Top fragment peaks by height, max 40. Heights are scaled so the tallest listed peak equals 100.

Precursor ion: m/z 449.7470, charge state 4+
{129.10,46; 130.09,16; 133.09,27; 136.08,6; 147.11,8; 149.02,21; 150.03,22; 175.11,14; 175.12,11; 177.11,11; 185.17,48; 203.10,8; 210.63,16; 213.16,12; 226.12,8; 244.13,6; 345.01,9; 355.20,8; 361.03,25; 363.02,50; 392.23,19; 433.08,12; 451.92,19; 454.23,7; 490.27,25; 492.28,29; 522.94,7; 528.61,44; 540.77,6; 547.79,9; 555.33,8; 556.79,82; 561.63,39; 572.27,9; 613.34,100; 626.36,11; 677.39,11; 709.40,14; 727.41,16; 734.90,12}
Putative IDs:
- LVDDKLEAEGVQRPAR (99%)
Modified residues: none
Molecular formula: C76H130N24O26
Calculated monoisotopic mass: 1794.9588 Da
Precursor error: +0.0 ppm
Share of listed intensity explained: 55%
Source protein: Glycolate oxidase iron-sulfur subunit (glcF, Q0K749)
Position in protein: 101-116
Protein's organism: Cupriavidus necator
Order not shown by the fragments: A8-E9, G10-A15
Peak annotations: y1 175.12; a2 185.17; b2 213.16; int(DK) 244.13; y7 2+ 392.23; y12 3+ 451.92; y13 3+ 490.27; y9 2+ 492.28; y14 3+ 528.61; y10-H2O 2+ 547.79; y10 2+ 556.79; y15 3+ 561.63; y11 2+ 613.34; y12 2+ 677.39; y13 2+ 734.90

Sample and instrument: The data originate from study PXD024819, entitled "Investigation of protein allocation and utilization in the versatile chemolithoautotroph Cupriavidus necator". The sample material stems from Cupriavidus necator H16. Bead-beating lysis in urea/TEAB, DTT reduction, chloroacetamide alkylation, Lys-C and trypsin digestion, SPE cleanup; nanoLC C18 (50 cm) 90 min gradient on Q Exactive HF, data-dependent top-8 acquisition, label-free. Recorded for this sample: strain: H16 (DSM 428); genome: GCA_000009285.2; material: whole cells; setting: chemostat steady state; medium: minimal medium, ammonium limitation (fructose carbon source); dilution rate: 0.25 per hour. Digestion protease: trypsin. Recorded with HCD fragmentation (instrument: Q Exactive HF).